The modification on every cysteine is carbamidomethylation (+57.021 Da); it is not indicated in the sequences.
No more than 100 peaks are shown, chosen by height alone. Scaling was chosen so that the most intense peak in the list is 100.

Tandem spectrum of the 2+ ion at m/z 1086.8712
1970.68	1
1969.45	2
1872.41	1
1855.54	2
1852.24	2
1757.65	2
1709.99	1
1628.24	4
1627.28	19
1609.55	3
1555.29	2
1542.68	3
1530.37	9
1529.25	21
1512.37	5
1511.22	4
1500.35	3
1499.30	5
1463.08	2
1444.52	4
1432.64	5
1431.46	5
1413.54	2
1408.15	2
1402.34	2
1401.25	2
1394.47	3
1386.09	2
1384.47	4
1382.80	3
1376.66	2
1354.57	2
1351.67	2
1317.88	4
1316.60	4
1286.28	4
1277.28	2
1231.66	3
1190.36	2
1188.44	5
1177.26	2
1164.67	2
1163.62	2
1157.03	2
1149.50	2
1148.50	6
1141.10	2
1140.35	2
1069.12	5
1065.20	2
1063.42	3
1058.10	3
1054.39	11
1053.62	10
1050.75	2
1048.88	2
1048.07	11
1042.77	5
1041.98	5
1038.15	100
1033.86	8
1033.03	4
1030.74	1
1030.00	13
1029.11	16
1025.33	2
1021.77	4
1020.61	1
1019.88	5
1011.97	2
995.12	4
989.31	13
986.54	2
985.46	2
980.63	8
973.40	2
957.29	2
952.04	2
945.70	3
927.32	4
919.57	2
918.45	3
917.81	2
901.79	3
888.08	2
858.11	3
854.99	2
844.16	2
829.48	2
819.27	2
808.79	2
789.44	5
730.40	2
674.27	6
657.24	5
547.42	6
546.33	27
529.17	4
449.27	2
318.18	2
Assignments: 529.17: y(5)-NH3; 546.33: y(5); 547.42: y(5) 13C; 657.24: y(6)-NH3; 674.27: y(6); 789.44: y(7); 918.45: y(8); 919.57: y(8) 13C; 927.32: b(8)-H3PO4; 995.12: y(16)²⁺; 1038.15: precursor-H3PO4²⁺; 1140.35: b(9); 1148.50: y(10); 1149.50: y(10) 13C; 1286.28: b(11)-H3PO4; 1384.47: b(11); 1444.52: y(12); 1499.30: b(12); 1500.35: b(12) 13C; 1529.25: b(13)-H3PO4; 1530.37: b(13)-H3PO4 13C; 1542.68: y(13)-NH3; 1609.55: b(13)-H2O; 1627.28: b(13); 1628.24: b(13) 13C; 1757.65: b(15)-H3PO4; 1969.45: b(16)
Proposed sequence: AIFS[Phospho]DDS[Phospho]EDDEDQPMNGK
Confidence: confident, 99%
Molecular formula: C81H123N21O43P2S
Monoisotopic mass: 2171.7280 Da
Mass error: -0.1 ppm
Share of listed intensity explained: 51%
Bonds covered: 9 of 17
Residues the ladder does not order: A1-I2, F3-D6, S7-E8, P14-N16, G17-K18

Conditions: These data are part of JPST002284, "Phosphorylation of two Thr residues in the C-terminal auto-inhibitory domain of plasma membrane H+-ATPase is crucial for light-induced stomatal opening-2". The analysed material came from Arabidopsis thaliana. Sample details: material: guard cell protoplasts; extract: phosphopeptide enrichment (HAMMOC titania). The peptides result from digestion with trypsin. The instrument was LTQ Orbitrap. The fragment scans are low resolution (about ±0.5 m/z).